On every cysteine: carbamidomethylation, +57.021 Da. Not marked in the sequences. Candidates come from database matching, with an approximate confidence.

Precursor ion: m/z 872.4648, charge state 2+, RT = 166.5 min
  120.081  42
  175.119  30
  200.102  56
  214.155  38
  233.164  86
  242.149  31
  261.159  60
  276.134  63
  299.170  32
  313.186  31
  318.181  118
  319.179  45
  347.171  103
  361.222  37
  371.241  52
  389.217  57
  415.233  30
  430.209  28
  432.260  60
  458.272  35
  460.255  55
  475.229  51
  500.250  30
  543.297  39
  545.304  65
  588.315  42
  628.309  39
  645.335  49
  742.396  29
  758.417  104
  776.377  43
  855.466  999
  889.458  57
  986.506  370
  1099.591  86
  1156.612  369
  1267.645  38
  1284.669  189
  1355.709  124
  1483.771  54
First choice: IFGAAQGLMPGGVSSPVR
Assignment confidence: 99%
Theoretical neutral mass: 1742.9138 Da; Neutral mass: 1742.915 Da; Specificity: one end was not made by the enzyme; Residues whose order the peaks leave open: I1-F2, G11-V13, P16-V17
Fragment matches: imm(F) 120.081, y1 175.119, int AQ 200.102, a2 233.164, b2 261.159, int FGA 276.134, int QGL 299.170, b3 318.181, int FGAA 347.171, a4 361.222, y3 371.241, b4 389.217, int QGLM 430.209, a5 432.260, y4 458.272, b5 460.255, y5 545.304, b6 588.315, b7-NH3 628.309, b7 645.335, b8 758.417, y9 855.466, b9 889.458, b10 986.506, y11 1099.591, y12 1156.612, y13-NH3 1267.645, y13 1284.669, y14 1355.709, y16 1483.771

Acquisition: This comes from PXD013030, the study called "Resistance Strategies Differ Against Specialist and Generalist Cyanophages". The sample: organism: Synechococcus; treatment: uninfected. Protein digestion was performed with trypsin. Instrument: Q Exactive (fragmentation by HCD).